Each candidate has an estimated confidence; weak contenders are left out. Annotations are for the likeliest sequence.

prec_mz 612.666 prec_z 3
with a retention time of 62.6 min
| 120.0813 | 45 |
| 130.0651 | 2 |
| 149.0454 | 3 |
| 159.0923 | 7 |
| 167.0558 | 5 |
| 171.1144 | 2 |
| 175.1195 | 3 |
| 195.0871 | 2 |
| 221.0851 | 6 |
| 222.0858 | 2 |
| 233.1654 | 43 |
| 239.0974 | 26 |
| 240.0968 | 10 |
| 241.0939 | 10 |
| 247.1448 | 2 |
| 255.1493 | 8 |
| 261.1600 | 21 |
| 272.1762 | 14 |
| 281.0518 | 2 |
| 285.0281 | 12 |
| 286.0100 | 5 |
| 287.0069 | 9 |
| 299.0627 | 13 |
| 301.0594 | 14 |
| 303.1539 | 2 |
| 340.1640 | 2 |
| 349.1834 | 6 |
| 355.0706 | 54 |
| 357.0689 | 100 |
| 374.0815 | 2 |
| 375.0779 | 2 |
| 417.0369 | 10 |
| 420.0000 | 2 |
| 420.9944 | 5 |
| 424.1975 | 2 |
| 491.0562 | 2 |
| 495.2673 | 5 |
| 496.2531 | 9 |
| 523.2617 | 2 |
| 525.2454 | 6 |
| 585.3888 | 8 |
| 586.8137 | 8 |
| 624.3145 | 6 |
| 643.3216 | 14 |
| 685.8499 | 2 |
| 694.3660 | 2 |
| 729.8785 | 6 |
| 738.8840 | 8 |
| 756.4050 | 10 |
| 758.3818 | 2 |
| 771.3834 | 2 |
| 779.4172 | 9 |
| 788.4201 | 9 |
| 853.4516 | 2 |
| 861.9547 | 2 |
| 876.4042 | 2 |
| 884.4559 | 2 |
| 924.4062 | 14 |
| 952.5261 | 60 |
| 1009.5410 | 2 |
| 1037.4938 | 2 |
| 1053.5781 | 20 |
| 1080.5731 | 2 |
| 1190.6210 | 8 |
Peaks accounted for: 120.0813 -> immonium F; 171.1144 -> VA internal; 175.1195 -> y1; 233.1654 -> a2; 247.1448 -> FV internal; 261.1600 -> b2; 340.1640 -> THT internal; 349.1834 -> y3; 424.1975 -> ANTH internal; 496.2531 -> y4; 586.8137 -> y10-H2O++; 643.3216 -> y5; 694.3660 -> y12-H2O++; 729.8785 -> y13-H2O++; 738.8840 -> y13++; 756.4050 -> y6; 779.4172 -> b14-NH3++; 788.4201 -> y14++; 861.9547 -> y15++; 884.4559 -> b8; 952.5261 -> y8; 1053.5781 -> y9; 1080.5731 -> b10; 1190.6210 -> y10
Candidate: LFVANTHTPVLFFSSR
Posterior probability: 99%
Close rivals: none in contention
Modified residues: none
Elemental formula: C87H130N22O22
Calculated monoisotopic mass: 1834.9730 Da
Matched intensity: 44%
Backbone bonds with an ion: 11 of 15
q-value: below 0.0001
From protein: DNA gyrase subunit A (gyrA, Q57D40)

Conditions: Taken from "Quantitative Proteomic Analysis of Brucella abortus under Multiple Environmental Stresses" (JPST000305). The biological material was derived from Brucella abortus. Sample details: strain: 104-M; material: cells. Proteins were proteolysed with trypsin. Acquired on Q Exactive.